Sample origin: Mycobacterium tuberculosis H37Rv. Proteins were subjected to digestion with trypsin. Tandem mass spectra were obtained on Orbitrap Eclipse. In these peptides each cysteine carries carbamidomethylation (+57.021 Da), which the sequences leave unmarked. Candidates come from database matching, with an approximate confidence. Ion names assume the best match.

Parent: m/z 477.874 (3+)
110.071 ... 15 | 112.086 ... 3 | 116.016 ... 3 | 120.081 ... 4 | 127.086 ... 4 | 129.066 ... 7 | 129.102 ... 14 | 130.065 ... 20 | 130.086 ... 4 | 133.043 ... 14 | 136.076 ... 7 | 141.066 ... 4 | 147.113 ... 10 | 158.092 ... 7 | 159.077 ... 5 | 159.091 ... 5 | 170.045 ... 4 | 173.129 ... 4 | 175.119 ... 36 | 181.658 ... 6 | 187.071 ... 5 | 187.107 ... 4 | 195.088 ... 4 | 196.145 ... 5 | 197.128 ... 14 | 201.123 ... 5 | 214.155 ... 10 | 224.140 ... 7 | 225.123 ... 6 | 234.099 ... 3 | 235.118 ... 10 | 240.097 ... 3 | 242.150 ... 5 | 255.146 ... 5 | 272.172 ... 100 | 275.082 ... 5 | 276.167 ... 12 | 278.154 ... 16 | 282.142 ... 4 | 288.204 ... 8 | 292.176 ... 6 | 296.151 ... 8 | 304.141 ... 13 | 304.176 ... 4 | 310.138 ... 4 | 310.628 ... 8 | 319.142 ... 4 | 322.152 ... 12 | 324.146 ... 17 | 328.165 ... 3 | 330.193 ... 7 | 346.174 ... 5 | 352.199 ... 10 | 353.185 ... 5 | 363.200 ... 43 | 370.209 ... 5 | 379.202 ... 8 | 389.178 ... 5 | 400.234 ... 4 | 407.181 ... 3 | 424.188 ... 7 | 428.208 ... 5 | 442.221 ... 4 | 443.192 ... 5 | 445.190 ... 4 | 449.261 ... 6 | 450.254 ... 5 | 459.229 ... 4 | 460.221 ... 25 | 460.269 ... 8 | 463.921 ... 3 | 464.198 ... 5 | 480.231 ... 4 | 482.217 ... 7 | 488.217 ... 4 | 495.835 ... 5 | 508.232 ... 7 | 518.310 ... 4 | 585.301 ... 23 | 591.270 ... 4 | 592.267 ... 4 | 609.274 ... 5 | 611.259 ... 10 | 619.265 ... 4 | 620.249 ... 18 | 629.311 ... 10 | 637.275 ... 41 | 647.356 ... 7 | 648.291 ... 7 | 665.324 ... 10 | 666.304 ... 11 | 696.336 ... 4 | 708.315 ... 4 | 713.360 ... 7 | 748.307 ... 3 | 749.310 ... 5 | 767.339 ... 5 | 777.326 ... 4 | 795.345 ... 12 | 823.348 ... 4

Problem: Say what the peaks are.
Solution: y(1) 175.119 | y(2) 276.167 | y(3) 363.200 | y(5) 637.275 | y(5)²⁺ 319.142 | b(3) 322.152 | b(4) 508.232 | b(5) 609.274 | b(6) 666.304 | b(7) 795.345 | y(1)-NH3 158.092 | y(3)-NH3 346.174 | y(4)-H2O 459.229 | y(4)-NH3 460.221 | y(5)-H2O 619.265 | y(5)-NH3 620.249 | y(5)-H2O²⁺ 310.138 | y(5)-NH3²⁺ 310.628 | y(6)-H2O 748.307 | b(3)-H2O 304.141 | b(5)-H2O 591.270 | b(6)-H2O 648.291 | b(7)-H2O 777.326 | internal HWTG 482.217 | internal PHWTGE 708.315 | immonium H 110.071 | immonium R-NH3 112.086 | immonium C(cam) 133.043 | immonium W 159.091

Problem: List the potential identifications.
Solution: SPHWTGECNSTR
Estimated confidence: very strong, 99%
Competing matches: n/a